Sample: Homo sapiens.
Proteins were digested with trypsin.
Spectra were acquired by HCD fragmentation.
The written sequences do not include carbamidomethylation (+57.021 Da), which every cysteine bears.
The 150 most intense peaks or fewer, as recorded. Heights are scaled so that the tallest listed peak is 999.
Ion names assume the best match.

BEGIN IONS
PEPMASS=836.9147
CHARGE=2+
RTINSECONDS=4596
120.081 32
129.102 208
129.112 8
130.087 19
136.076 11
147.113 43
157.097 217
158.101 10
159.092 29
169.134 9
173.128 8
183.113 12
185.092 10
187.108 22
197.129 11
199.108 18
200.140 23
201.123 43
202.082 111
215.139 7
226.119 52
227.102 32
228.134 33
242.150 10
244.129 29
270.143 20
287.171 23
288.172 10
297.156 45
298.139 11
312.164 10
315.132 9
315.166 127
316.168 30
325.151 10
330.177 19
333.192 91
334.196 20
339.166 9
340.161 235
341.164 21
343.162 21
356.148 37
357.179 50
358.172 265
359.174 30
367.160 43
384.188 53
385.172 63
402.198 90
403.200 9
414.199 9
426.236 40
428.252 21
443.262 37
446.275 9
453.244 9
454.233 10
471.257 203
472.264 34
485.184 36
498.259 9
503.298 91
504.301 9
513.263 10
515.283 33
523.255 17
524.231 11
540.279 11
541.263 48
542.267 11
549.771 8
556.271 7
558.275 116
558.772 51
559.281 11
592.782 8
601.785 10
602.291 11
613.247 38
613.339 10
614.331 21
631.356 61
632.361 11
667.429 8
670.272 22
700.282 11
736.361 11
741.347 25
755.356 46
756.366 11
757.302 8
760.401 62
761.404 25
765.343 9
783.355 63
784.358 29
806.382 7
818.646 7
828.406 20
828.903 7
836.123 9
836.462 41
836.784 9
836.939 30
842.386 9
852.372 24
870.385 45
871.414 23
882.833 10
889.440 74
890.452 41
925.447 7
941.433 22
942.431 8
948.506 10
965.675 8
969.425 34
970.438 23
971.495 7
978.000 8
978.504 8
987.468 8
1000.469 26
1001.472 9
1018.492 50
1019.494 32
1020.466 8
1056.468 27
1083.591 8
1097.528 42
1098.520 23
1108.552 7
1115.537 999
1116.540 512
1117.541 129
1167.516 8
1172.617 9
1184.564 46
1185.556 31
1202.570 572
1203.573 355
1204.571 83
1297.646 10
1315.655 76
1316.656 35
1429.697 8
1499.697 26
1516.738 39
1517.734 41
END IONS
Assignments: 1115.537 = y9, 1202.570 = y10, 1116.540 = y9 isotope, 1203.573 = y10 isotope, 358.172 = b3, 340.161 = b3-H2O, 157.097 = b1, 129.102 = a1, 471.257 = b4, 1117.541 = y9 2nd isotope, 315.166 = internal SNL, 558.275 = y9++, 202.082 = internal SN, 333.192 = y2, 503.298 = y4, 402.198 = internal SNLS, 1204.571 = y10 2nd isotope, 1315.655 = y11, 889.440 = y7, 760.401 = y6, 631.356 = y5, 226.119 = b2-H2O, 558.772 = y9++ isotope, 1018.492 = y8, 541.263 = b5-NH3, 1184.564 = y10-H2O, 297.156 = internal SNL-H2O, 201.123 = internal LS, 147.113 = y1, 1097.528 = y9-H2O, 1517.734 = y13 isotope, 1516.738 = y13, 613.247 = internal PEEEQ, 356.148 = internal PEE, 443.262 = a4, 1316.656 = y11 isotope, 472.264 = b4 isotope, 228.134 = internal NL, 1019.494 = y8 isotope, 227.102 = internal PE, 359.174 = b3 isotope, 316.168 = internal SNL isotope, 244.129 = b2, 159.092 = immonium W, 1499.697 = y13-NH3, 1000.469 = y8-H2O, 761.404 = y6 isotope, 200.140 = internal NL-CO, 670.272 = internal PEEEQG, 614.331 = y5-NH3, 341.164 = b3-H2O isotope, 334.196 = y2 isotope, 828.406 = prec-NH3++, 130.087 = y1-NH3, 330.177 = a3, 199.108 = internal PE-CO, 183.113 = internal LS-H2O, 542.267 = b5-NH3 isotope, 632.361 = y5 isotope, 540.279 = b5-H2O, 602.291 = y10++ isotope, 1297.646 = y11-H2O, 601.785 = y10++, 158.101 = b1 isotope, 185.092 = internal SP, 454.233 = b4-NH3, 504.301 = y4 isotope, 1001.472 = y8-H2O isotope, 315.132 = internal EQG, 453.244 = b4-H2O, 446.275 = y3, 403.200 = internal SNLS isotope, 173.128 = internal LS-CO, 592.782 = y10-H2O++, 1429.697 = y12, 828.903 = prec-NH3++ isotope
Shortlist:
* [+43.0058]-ISNLSPEEEQGLWK (99%)
PTMs: carbamylation on the N-terminus
Elemental formula: C73H113N19O26
Protein match: Protein FAM76B (FAM76B, Q5HYJ3)